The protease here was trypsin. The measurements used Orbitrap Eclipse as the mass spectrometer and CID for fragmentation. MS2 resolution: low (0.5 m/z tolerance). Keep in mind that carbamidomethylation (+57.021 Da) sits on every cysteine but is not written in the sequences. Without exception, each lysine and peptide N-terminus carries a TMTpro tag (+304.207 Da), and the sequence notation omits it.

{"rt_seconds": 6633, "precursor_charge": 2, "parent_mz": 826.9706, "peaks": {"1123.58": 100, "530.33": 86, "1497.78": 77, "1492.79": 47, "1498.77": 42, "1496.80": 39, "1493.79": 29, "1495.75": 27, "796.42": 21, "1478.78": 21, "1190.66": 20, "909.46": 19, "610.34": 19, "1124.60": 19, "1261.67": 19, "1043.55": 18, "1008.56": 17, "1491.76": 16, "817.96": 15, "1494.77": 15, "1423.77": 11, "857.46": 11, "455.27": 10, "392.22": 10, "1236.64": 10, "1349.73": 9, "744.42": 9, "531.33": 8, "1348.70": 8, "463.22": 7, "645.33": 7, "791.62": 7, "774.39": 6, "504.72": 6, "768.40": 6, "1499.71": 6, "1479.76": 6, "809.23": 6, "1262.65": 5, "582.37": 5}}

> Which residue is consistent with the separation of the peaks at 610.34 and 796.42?
Observed 186.08, residue mass 186.08, matched to tryptophan (W).

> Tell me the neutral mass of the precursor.
(m/z − 1.00728) × 2 = 1651.927 Da.

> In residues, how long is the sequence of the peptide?
A total of 11 residues.

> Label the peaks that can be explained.
530.33: y4, 645.33: y5 +D, 744.42: y6 +V, 857.46: y7 +L, 1043.55: y8 +W, 1190.66: y9 +F, 1261.67: y10 +A, 392.22: b1 +S, 463.22: b2 +A, 610.34: b3 +F, 796.42: b4 +W, 909.46: b5 +L, 1008.56: b6 +V, 1123.58: b7 +D, 1236.64: b8 +L, 1349.73: b9 +L, 1478.78: b10 +E, 582.37: a3, 768.40: a4, 817.96: precursor-H2O^2, 531.33: y4 M+1, 1124.60: b7 M+1, 1262.65: y10 M+1, 1479.76: b10 M+1

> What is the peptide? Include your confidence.
1. SAFWLVDLLER (secure, 99%)